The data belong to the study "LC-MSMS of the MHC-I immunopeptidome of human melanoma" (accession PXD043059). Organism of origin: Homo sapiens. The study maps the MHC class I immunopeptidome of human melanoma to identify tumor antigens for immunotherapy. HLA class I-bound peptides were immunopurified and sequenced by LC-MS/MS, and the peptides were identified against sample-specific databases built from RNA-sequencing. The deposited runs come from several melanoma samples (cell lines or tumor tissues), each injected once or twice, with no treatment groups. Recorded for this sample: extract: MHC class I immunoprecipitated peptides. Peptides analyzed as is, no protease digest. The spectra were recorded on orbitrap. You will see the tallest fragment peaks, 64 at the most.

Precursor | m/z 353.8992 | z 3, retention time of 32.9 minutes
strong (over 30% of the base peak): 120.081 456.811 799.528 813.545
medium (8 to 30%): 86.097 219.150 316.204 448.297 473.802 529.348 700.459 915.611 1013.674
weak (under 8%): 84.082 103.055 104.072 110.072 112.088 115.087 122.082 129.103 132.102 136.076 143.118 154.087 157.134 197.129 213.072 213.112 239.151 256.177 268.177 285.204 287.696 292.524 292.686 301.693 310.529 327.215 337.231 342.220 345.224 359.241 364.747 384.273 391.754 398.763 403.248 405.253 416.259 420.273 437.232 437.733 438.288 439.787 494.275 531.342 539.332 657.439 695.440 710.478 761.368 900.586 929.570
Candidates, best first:
1. FVRKAVRAI	confident, 99%
Monoisotopic mass: 1058.6713 Da
Backbone bonds with an ion: 7 of 8
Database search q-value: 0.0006
Precursor neutral mass: 1058.676 Da
Labelled peaks: 84.082 K-NH3 immonium, 86.097 L/I immonium, 112.088 R-NH3 immonium, 120.081 F immonium, 132.102 y1, 219.150 a2, 256.177 int. VR, 285.204 int. RK, 292.686 b5-H2O(2+), 301.693 b5(2+), 327.215 int. AVR, 359.241 y3, 384.273 int. VRK, 398.763 y7-NH3(2+), 403.248 b3, 420.273 b7-H2O(2+), 448.297 y8-NH3(2+), 456.811 y8(2+), 529.348 y5, 531.342 b4, 657.439 y6, 813.545 y7